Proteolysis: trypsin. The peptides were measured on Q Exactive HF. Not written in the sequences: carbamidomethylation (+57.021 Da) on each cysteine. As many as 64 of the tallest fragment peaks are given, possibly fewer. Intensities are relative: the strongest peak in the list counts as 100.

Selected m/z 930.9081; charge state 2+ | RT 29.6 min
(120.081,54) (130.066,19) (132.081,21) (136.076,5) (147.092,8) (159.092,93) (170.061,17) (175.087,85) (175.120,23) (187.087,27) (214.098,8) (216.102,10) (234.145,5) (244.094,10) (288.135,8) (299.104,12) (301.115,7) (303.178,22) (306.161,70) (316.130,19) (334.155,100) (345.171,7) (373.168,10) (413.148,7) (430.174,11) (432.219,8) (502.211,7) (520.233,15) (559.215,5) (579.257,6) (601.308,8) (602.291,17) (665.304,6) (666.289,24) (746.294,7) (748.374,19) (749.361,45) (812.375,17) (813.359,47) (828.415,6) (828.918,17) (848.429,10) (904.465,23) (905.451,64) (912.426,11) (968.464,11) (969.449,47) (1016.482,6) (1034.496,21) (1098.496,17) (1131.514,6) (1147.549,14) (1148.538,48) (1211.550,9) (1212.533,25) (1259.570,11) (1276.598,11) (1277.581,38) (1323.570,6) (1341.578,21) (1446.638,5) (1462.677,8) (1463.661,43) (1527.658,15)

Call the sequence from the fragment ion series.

Precursor m/z = 930.9081, charge = 2+, neutral mass = 1859.802 Da.

y series | from C-terminus | start H2O + H+ (19.018):
y1 175.120: +156.102 = R
y2 303.178: +128.058 = Q
y3 432.219: +129.041 = a gap consistent with E
y4 579.257: +147.038 = M(+15.99)
y5 666.289: +87.032 = S
y6 813.359: +147.070 = F
y7 912.426: +99.067 = V
y8 969.449: +57.023 = G
y9 1098.496: +129.047 = E
y10 1212.533: +114.037 = N
y11 1341.578: +129.045 = E
y12 1527.658: +186.080 = W
Last y ion to whole peptide (MH+): 333.15 = possibly F + W

The b series is read from the N-terminus and starts from a proton (1.007):
b2 334.155: +333.148 = possibly F + W
b3 520.233: +186.078 = W

So far the sequence reads <333.148>WENEGVFSM(ox)<129.041>QR, with masses in place of the unread parts.

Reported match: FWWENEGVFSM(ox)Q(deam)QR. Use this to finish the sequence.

333.148 Da is FW, whose residues add up to 333.148.
129.041 Da is Q(deam), whose residues add up to 129.043.
Whole peptide: calculated 1859.794 Da, measured 1859.802.

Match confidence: probable
Labelled peaks: y1 (175.12) | y2 (303.18) | y3 (432.22) | y4 (579.26) | y5 (666.29) | y6 (813.36) | y7 (912.43) | y8 (969.45) | y9 (1098.50) | y10 (1212.53) | y11 (1341.58) | y12 (1527.66) | b2 (334.16) | b3 (520.23) | y5-CH4SO (602.29) | y6-CH4SO (749.36) | y7-CH4SO (848.43) | y8-CH4SO (905.45) | y9-CH4SO (1034.50) | y10-CH4SO (1148.54) | y11-CH4SO (1277.58) | y11-H2O (1323.57) | y12-CH4SO (1463.66) | b5-NH3 (746.29) | a2 (306.16) | internal EN (244.09) | internal WE-CO (288.14) | internal NEG (301.12) | internal WE (316.13) | internal WW-CO (345.17) | internal WW (373.17) | internal WEN (430.17) | internal WWE (502.21) | internal WENE (559.22) | imm F (120.08) | imm W (159.09)